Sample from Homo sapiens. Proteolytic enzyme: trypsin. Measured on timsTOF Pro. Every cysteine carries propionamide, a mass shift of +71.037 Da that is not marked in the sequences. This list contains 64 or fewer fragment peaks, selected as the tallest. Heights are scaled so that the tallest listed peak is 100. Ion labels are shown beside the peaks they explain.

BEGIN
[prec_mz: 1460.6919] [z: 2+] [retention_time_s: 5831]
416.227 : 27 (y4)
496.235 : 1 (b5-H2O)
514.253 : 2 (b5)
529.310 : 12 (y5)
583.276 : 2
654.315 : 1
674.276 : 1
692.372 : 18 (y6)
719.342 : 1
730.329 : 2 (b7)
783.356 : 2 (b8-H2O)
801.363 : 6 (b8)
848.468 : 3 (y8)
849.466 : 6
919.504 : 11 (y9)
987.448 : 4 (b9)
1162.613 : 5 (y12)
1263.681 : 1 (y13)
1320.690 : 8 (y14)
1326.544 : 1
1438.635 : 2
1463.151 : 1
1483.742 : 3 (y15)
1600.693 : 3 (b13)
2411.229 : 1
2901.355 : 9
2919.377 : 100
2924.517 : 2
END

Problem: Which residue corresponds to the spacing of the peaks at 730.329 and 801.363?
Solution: The distance between the peaks is 71.034, which fits the residue mass of alanine (A), 71.037.

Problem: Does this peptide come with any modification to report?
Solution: Modifications to report: none.

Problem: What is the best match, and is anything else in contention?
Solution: EALEAESAWCYLYGTGSVAGVYLPGSR [high, 99%]

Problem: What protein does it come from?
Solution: Plectin (PLEC, Q15149), residues 3812 to 3838.